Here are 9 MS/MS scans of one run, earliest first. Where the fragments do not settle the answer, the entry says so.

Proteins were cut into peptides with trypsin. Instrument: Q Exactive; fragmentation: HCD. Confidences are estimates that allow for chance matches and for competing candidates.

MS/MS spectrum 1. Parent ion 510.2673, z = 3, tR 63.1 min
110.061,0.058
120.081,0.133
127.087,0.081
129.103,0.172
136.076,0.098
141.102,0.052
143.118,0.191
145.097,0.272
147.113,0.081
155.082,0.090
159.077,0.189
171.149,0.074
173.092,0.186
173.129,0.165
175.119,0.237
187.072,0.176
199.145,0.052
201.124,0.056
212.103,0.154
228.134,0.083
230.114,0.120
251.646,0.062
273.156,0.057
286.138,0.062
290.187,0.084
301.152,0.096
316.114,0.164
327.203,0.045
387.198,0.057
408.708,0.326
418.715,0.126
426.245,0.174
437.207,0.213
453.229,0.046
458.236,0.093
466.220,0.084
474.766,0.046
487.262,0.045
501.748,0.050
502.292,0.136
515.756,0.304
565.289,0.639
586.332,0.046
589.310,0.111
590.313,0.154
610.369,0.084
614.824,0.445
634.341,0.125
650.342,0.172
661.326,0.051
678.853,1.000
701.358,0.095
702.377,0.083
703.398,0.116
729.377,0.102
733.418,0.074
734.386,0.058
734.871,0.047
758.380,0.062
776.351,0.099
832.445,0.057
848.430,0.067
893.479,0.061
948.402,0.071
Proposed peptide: ATGAVVVDQAN(+0.98)GNRR - 98%
Elemental formula: C61H105N23O23
Precursor mass error: +3.1 ppm
Share of listed intensity explained: 56%
Cleavages seen: 10 of 14
Explained peaks: 145.097 a2, 155.082 b2-18, 159.077 TG internal, 171.149 VV-28 internal, 173.092 b2, 175.119 y1, 187.072 AN(+0.98) internal, 199.145 VV internal, 212.103 b3-18, 228.134 GAV internal, 230.114 b3, 251.646 y4^2+, 273.156 a4, 301.152 b4, 327.203 GAVV internal, 408.708 y7^2+, 466.220 y8^2+, 515.756 y9^2+, 565.289 y10^2+, 614.824 y11^2+, 650.342 y12^2+, 678.853 y13^2+, 729.377 y14^2+

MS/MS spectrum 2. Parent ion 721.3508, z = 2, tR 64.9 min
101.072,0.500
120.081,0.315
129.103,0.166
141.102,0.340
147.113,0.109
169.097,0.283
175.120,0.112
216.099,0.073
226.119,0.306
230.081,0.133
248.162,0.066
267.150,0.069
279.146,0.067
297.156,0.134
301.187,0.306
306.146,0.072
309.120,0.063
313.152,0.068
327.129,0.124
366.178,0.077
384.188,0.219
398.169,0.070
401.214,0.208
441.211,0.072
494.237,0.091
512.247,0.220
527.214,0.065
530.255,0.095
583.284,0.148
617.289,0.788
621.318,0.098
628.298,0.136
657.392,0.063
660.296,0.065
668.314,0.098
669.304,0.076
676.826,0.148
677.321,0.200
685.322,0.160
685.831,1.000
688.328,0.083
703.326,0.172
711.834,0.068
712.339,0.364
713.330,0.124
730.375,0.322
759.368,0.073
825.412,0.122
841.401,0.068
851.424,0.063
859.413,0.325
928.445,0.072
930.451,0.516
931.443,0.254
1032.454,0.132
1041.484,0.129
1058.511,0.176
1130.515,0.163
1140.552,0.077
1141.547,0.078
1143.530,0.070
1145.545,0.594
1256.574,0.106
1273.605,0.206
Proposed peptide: APQSQAEISEH(+15.99)TK - 90%
Elemental formula: C59H96N18O24
Precursor mass error: +1.8 ppm
Share of listed intensity explained: 69%
Cleavages seen: 12 of 12
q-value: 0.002
Explained peaks: 101.072 imm(Q), 129.103 y1-18, 141.102 a2, 147.113 y1, 169.097 b2, 216.099 QS internal, 226.119 PQ internal, 248.162 y2, 279.146 b3-18, 297.156 b3, 313.152 PQS internal, 366.178 b4-18, 384.188 b4, 401.214 y3, 441.211 PQSQ internal, 494.237 b5-18, 512.247 b5, 530.255 y4, 583.284 b6, 617.289 y5, 628.298 y11-18^2+, 676.826 y12-18^2+, 677.321 y12-17^2+, 685.831 y12^2+, 730.375 y6, 825.412 b8, 841.401 y7-18, 859.413 y7, 930.451 y8, 1041.484 b10, 1058.511 y9, 1145.545 y10, 1256.574 y11-17, 1273.605 y11

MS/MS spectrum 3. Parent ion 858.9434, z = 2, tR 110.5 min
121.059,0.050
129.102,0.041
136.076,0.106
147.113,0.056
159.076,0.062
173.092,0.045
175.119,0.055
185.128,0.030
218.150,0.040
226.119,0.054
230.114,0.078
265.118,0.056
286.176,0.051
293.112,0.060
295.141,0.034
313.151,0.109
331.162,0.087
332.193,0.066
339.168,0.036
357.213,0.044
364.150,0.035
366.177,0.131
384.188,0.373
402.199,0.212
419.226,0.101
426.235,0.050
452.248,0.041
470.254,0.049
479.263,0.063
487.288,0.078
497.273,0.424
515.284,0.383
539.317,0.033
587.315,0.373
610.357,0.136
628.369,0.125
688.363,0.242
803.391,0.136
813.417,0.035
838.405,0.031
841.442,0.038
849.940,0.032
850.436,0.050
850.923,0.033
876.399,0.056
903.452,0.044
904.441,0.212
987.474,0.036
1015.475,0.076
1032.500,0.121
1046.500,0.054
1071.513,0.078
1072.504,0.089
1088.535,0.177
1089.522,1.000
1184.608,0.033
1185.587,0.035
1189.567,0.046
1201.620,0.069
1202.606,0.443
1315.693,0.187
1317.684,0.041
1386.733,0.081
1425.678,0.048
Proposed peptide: SAATALIGQTN(+0.98)TPASGGAK - 99%
Elemental formula: C71H121N21O28
Precursor mass error: +1.9 ppm
Share of listed intensity explained: 78%
Cleavages seen: 15 of 18
Explained peaks: 129.102 y1-18, 147.113 y1, 159.076 b2, 173.092 AT internal, 185.128 AL internal, 218.150 y2, 230.114 b3, 286.176 TAL internal, 313.151 b4-18, 331.162 b4, 332.193 y4, 357.213 ATAL internal, 384.188 b5-18, 402.199 b5, 419.226 y5, 487.288 a6, 497.273 b6-18, 515.284 b6, 587.315 y7, 610.357 b7-18, 628.369 b7, 688.363 y8, 803.391 y9, 849.940 precursor-18^2+, 850.436 precursor-17^2+, 904.441 y10, 1015.475 y11-17, 1032.500 y11, 1071.513 y12-18, 1089.522 y12, 1185.587 y13-17, 1202.606 y13, 1315.693 y14, 1386.733 y15, 1425.678 b16-17

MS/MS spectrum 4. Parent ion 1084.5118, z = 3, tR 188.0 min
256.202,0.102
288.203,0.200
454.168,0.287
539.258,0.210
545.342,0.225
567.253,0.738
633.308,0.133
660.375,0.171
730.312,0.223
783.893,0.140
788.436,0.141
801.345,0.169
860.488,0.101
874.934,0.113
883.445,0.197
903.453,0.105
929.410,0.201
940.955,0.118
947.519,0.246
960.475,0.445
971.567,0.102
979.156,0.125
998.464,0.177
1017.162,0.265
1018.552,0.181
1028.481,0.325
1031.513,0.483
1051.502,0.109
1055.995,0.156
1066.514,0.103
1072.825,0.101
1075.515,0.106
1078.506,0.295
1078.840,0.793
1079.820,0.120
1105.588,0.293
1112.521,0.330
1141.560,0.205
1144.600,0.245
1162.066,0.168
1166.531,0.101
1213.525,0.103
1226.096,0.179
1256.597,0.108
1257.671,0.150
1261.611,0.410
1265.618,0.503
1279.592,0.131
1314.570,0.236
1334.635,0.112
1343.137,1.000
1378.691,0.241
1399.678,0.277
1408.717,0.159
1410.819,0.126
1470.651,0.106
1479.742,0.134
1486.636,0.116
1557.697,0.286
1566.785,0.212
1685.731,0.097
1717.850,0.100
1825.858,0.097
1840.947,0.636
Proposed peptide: SN(+0.98)NHIYAQVIDDDAQSTLC(+57.02)SASTVDKELR - 55%; alternatively SNN(+0.98)HIYAQVIDDDAQSTLC(+57.02)SASTVDKELR - 40%
The fragments leave the site open.
Explained peaks for the first candidate: 288.203 y2, 454.168 b4, 539.258 a5, 545.342 y4, 567.253 b5, 633.308 y11^2+, 660.375 y5, 730.312 b6, 783.893 y14^2+, 801.345 b7, 860.488 y7, 874.934 y16-17^2+, 883.445 y16^2+, 929.410 b8, 940.955 y17^2+, 947.519 y8, 998.464 y18^2+, 1017.162 y27^3+, 1018.552 y9, 1028.481 b9, 1055.995 y19^2+, 1078.506 precursor-18^3+, 1078.840 precursor-17^3+, 1105.588 y10, 1112.521 y20^2+, 1141.560 b10, 1162.066 y21^2+, 1226.096 y22^2+, 1256.597 b11, 1261.611 y23^2+, 1265.618 y11, 1334.635 y24-17^2+, 1343.137 y24^2+, 1378.691 y12, 1399.678 y25^2+, 1479.742 y13, 1486.636 b13, 1557.697 b14, 1566.785 y14, 1685.731 b15

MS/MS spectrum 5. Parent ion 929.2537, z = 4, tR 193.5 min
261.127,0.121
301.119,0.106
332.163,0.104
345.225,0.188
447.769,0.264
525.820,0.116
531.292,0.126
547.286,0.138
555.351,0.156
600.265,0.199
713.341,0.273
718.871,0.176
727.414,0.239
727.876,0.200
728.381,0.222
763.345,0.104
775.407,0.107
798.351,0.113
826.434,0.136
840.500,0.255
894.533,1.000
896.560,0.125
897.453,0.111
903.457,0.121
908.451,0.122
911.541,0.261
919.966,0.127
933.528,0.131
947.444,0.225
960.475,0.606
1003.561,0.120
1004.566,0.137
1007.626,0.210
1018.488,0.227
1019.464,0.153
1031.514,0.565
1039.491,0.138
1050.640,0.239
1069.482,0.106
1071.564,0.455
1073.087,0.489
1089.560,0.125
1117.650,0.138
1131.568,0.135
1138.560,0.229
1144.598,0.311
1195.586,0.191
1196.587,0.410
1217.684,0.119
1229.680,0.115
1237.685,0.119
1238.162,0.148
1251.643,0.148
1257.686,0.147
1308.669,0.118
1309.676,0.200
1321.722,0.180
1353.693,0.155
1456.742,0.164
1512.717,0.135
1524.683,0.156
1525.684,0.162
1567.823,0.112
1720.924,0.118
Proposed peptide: RTGLDALIAC(+57.02)PANTLPAQKPEAEGMVIPIEPTPLK with an M+2 precursor - 90%
Elemental formula: C164H275N43O50S2
Share of listed intensity explained: 34%
Cleavages seen: 11 of 34
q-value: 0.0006
Explained peaks: 447.769 y8^2+, 555.351 y5, 718.871 b14-18^2+, 727.414 b7, 727.876 b14^2+, 728.381 b14^2+ iso1, 775.407 b15-18^2+, 840.500 b8, 894.533 y8, 911.541 b9, 1007.626 y9, 1071.564 b10, 1073.087 y20^2+, 1353.693 b13, 1567.823 b15, 1720.924 y16

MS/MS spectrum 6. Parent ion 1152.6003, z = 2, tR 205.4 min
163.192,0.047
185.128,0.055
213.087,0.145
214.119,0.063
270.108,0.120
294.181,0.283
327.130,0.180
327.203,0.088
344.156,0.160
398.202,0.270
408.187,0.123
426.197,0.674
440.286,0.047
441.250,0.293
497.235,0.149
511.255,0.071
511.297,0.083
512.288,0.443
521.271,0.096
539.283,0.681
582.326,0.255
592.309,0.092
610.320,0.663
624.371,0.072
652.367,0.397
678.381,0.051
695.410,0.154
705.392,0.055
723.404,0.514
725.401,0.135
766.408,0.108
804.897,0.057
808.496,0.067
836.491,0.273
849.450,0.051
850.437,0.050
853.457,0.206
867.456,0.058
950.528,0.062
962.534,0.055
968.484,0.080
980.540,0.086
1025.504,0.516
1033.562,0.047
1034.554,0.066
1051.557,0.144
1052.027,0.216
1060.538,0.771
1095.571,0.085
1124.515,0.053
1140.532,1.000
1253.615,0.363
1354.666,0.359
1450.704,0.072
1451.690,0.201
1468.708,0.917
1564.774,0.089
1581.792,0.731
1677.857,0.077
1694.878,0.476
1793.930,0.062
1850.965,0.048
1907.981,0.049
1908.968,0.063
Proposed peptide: ALPDGGVIINTLN(+0.98)GDQNVAFFK - 99%
Elemental formula: C104H162N26O33
Precursor mass error: +2.7 ppm
Share of listed intensity explained: 84%
Cleavages seen: 17 of 21
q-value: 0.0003
Explained peaks: 185.128 b2, 213.087 PD internal, 214.119 NV internal, 270.108 PDG internal, 294.181 y2, 327.130 PDGG internal, 327.203 GGVI internal, 426.197 PDGGV internal, 440.286 VIIN internal, 441.250 y3, 511.255 b6, 512.288 y4, 539.283 PDGGVI internal, 582.326 a7, 592.309 b7-18, 610.320 b7, 695.410 a8, 705.392 b8-18, 723.404 b8, 725.401 y6, 808.496 a9, 836.491 b9, 853.457 y7, 950.528 b10, 968.484 y8, 1025.504 y9, 1033.562 b11-18, 1034.554 b11-17, 1052.027 y20-17^2+, 1060.538 y20^2+, 1140.532 y10, 1253.615 y11, 1354.666 y12, 1450.704 y13-18, 1451.690 y13-17, 1468.708 y13, 1564.774 y14-17, 1581.792 y14, 1677.857 y15-17, 1694.878 y15, 1793.930 y16, 1850.965 y17, 1907.981 y18

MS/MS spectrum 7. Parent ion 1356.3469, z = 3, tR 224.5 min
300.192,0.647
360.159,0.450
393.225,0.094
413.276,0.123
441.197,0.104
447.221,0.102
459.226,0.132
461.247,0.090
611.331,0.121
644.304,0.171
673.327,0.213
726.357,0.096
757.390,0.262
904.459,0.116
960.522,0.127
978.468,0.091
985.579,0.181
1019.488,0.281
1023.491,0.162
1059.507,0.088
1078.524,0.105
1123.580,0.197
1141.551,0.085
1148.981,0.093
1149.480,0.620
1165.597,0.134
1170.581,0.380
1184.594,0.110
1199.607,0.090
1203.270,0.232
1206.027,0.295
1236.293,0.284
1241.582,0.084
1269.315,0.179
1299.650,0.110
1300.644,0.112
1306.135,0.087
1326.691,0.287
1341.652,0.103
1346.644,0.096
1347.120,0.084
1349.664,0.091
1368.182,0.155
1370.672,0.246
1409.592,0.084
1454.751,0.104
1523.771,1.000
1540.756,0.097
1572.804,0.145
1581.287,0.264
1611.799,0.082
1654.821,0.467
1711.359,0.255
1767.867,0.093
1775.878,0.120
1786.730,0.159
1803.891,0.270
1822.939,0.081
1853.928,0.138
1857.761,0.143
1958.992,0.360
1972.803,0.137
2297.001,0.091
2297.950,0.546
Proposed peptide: MEVVGQLFDPTLHEAVLREESTEQPEDVVIEELQR with an M+2 precursor - 90%
Elemental formula: C176H282N46O62S
Share of listed intensity explained: 42%
Cleavages seen: 12 of 34
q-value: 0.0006
Explained peaks: 360.159 b3, 441.197 PEDV internal, 459.226 b4, 644.304 b6, 757.390 b7, 904.459 b8, 985.579 y8, 1019.488 b9, 1141.551 y19-17^2+, 1199.607 y20^2+, 1299.650 y22^2+, 1306.135 b23^2+, 1326.691 y11, 1349.664 precursor-18^3+, 1368.182 y23^2+, 1454.751 y12, 1523.771 y26^2+, 1581.287 y27^2+, 1654.821 y28^2+, 1711.359 y29^2+, 1803.891 y31^2+, 1958.992 y34-17^2+

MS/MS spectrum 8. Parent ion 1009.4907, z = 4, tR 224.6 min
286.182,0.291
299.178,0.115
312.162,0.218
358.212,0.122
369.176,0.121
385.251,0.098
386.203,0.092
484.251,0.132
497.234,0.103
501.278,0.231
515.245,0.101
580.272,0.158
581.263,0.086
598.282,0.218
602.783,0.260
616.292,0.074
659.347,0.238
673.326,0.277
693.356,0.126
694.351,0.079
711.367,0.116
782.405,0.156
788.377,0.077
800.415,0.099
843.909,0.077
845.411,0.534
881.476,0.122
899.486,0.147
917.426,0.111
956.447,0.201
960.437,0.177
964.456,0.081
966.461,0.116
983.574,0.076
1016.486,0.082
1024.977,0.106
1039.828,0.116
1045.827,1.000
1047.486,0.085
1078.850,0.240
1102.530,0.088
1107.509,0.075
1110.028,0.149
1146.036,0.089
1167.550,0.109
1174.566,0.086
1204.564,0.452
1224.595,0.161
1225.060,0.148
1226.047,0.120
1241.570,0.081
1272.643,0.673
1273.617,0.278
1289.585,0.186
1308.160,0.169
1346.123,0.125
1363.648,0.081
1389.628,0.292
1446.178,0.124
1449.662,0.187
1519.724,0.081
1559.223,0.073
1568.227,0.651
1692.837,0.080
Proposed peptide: ESLGQTLAVPFLSLEDDGLHPDHISASPFDGEGTPTQR with an M+1 precursor - 99%
Elemental formula: C176H269N47O62
Share of listed intensity explained: 65%
Cleavages seen: 22 of 37
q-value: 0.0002
Explained peaks: 358.212 PFL internal, 369.176 b4-18, 386.203 SLGQ internal, 484.251 y4-17, 497.234 b5-18, 501.278 y4, 515.245 b5, 598.282 b6-18, 602.783 y11^2+, 616.292 b6, 659.347 y6, 711.367 b7-18, 782.405 b8-18, 800.415 b8, 845.411 y8, 881.476 b9-18, 899.486 b9, 956.447 y18^2+, 960.437 y9, 964.456 y27^3+, 1024.977 y19^2+, 1045.827 y29^3+, 1078.850 y30^3+, 1102.530 y31^3+, 1107.509 y10, 1110.028 y21^2+, 1167.550 y22^2+, 1204.564 y11, 1225.060 y23^2+, 1289.585 y24^2+, 1346.123 y25^2+, 1389.628 y26^2+, 1446.178 y27^2+, 1449.662 y14, 1519.724 y28^2+, 1559.223 y29-18^2+, 1568.227 y29^2+

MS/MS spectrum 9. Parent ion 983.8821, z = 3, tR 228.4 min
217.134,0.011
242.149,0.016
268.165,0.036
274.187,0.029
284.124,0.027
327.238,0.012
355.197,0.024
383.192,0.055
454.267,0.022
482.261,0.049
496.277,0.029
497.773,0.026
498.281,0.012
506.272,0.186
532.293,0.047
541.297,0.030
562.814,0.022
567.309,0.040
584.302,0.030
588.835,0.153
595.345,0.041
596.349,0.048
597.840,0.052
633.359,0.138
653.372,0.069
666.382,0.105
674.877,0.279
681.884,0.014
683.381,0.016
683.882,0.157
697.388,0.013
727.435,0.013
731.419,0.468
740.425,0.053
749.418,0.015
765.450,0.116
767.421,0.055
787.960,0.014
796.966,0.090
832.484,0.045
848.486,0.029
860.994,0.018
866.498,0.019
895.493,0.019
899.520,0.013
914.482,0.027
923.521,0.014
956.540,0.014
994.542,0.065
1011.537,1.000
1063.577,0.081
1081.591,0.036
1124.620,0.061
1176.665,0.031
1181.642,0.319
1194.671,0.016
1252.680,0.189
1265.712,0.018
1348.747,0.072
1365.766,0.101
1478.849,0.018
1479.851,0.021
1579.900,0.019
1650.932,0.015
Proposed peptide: LTAVQSPTPPAINERRSM(+15.99)PLPPPPPIR with an M+1 precursor - 55%; alternatively other - 45%
Explained peaks: 268.165 b3-18, 496.277 b5-17, 697.388 b7, 765.450 y13^2+, 895.493 b9, 1063.577 b11, 1176.665 b12